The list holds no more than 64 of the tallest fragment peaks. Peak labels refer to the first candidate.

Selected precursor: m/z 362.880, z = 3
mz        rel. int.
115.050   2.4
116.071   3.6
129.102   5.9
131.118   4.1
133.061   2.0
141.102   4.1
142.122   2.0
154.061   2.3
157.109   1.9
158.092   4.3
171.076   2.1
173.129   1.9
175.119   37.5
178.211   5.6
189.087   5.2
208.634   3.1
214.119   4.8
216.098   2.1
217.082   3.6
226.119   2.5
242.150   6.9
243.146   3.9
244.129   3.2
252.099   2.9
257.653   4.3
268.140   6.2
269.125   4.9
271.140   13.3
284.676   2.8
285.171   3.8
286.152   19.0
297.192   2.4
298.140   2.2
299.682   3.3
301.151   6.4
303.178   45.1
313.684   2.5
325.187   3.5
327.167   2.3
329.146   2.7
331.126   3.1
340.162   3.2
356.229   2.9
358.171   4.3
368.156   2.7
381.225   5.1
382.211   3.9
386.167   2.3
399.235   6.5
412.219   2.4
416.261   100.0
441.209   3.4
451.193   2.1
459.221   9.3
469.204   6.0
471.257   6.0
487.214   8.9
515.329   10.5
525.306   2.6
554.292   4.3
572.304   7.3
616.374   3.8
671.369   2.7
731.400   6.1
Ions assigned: y1 +R 175.119, y2 +Q 303.178, y3 +L 416.261, y3(2+) 208.634, y4 +V 515.329, y5 +T 616.374, y6 +D 731.400, y7(3+) +K(+114.04) 325.187, b2 +IK(+114.04) 356.229, b3 +D 471.257, b4 +T 572.304, b5 +V 671.369, y1-H2O 157.109, y1-NH3 158.092, y2-NH3 286.152, y3-NH3 399.235, y5-H2O(2+) 299.682, b4-H2O 554.292, DT-CO internal 189.087, DT internal 217.082, LQ internal 242.150, K(+114.04)D internal 358.171, K(+114.04)DT-H2O internal 441.209, K(+114.04)DT internal 459.221
Best match: IK(+114.04)DTVLQR
Reliability: 98%
Elemental formula: C46H83N15O15
Calculated mass: 1085.6193 Da
Explained intensity: 66%
Protein: Trifunctional purine biosynthetic protein adenosine-3 (GART, P22102)
Neutral mass: 1085.618 Da

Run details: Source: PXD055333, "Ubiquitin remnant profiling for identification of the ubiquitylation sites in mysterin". The sample was prepared from Homo sapiens. Experimental condition: strain: HEK293T; material: cells; genotype: mysterin RZ finger mutant (H4509A) overexpression; extract: K-ε-GG ubiquitin remnant peptide enrichment. Digestion enzyme: trypsin. Spectra were acquired by HCD fragmentation; the instrument was Orbitrap Fusion Lumos.